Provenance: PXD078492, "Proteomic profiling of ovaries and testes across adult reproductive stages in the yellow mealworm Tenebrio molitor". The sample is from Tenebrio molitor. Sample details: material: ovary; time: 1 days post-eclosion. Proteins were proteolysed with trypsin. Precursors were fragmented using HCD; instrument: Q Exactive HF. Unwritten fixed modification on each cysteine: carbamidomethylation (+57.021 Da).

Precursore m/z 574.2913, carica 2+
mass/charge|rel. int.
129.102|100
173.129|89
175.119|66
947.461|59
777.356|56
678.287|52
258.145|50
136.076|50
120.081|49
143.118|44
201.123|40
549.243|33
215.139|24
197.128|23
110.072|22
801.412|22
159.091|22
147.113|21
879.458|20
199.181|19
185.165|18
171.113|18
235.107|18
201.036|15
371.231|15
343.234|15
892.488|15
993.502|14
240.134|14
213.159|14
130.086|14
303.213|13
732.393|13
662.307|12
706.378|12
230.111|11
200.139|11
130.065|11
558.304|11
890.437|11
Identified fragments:
m/z 173.129: a2+
m/z 175.119: y1+
m/z 947.461: y9+
m/z 777.356: y7+
m/z 678.287: y6+
m/z 258.145: b3+
m/z 143.118: internal LG-CO
m/z 201.123: b2+
m/z 549.243: y5+
m/z 801.412: b8+
m/z 185.165: internal LV-CO
m/z 171.113: internal LG
m/z 371.231: b4+
m/z 343.234: a4+
m/z 240.134: b3-H2O+
m/z 213.159: internal LV
m/z 890.437: y8+
Ranked matches:
1. SLGLVEAMGDR (confident)
Modified residues: none | Monoisotopic mass: 1146.5703 Da | Precursor error: -2.0 ppm | Bond coverage: 7 of 10 | From protein: Uncharacterized protein (GEV33_011695, A0A8J6HA95) | Position in protein: 300-310 | Residues the ladder does not order: S1-L2, A7-M8, G9-D10